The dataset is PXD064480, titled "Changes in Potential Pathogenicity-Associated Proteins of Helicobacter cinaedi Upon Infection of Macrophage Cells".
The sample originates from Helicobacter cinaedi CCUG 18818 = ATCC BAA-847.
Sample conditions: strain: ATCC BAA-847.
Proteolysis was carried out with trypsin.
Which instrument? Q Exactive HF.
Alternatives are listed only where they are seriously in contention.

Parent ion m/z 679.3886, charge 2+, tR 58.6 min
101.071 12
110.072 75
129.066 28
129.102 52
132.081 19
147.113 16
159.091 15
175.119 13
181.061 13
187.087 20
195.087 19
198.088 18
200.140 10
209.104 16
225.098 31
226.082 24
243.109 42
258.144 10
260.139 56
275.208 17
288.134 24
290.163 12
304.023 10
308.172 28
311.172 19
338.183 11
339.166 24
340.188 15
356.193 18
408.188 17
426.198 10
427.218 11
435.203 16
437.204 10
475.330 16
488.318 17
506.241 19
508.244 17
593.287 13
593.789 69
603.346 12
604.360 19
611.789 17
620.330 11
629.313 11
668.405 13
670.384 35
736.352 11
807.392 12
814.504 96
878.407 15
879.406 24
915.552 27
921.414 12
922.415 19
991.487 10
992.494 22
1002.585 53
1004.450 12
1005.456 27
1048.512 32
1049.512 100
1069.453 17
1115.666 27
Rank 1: QNLSTPLESLKK, 99%
Mods: none
Calculated monoisotopic mass: 1356.7613 Da
Matched intensity: 34%
Backbone bonds with an ion: 6 of 11
Order taken from the database: Q1-N2, P6-L10
Assigned peaks:
* 101.071 = a1+
* 129.102 = y1-H2O+
* 147.113 = y1+
* 225.098 = b2-H2O+
* 226.082 = b2-NH3+
* 243.109 = b2+
* 275.208 = y2+
* 338.183 = b3-H2O+
* 339.166 = b3-NH3+
* 340.188 = internal PLE
* 356.193 = b3+
* 426.198 = b4-NH3+
* 427.218 = internal PLES
* 670.384 = p-H2O++
* 814.504 = y7+
* 915.552 = y8+
* 1002.585 = y9+
* 1115.666 = y10+